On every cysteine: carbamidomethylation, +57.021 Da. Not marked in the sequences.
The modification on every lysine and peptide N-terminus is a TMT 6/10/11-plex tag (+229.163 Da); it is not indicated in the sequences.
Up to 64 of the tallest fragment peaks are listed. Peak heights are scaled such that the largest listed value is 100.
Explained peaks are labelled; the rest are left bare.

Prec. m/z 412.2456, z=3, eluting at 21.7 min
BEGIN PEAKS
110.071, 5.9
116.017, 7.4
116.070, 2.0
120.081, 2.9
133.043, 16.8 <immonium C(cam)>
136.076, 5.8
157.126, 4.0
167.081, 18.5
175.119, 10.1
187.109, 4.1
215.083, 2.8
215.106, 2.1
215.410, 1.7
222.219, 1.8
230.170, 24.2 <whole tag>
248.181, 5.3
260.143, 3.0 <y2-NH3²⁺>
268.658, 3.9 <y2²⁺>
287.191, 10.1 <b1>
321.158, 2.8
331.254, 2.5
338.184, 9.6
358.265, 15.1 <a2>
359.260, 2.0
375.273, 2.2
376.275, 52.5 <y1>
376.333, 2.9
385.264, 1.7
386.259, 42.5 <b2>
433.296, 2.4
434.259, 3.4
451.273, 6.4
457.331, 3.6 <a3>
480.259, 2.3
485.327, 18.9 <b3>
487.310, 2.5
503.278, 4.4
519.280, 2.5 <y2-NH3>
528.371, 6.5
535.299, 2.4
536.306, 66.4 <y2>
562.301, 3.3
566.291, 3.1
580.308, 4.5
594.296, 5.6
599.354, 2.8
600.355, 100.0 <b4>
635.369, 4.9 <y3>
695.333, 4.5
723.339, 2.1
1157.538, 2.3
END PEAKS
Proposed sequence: GVVDVCK
Chance of being right: 0.99
Other candidates: n/a
Mods: only the fixed ones; Formula: C48[13C]8H97N11[15N]2O15S; Precursor mass error: -0.6 ppm; Explained intensity: 70%; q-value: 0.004; Species: Homo sapiens; Observed mass: 1233.715 Da; Peptide ends: one end was not made by the enzyme

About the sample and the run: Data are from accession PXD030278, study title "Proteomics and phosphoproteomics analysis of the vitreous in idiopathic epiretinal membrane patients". The sample comes from Homo sapiens. Sample details: material: vitreous humor. Digested with trypsin. Acquired on Orbitrap Exploris 480 with HCD.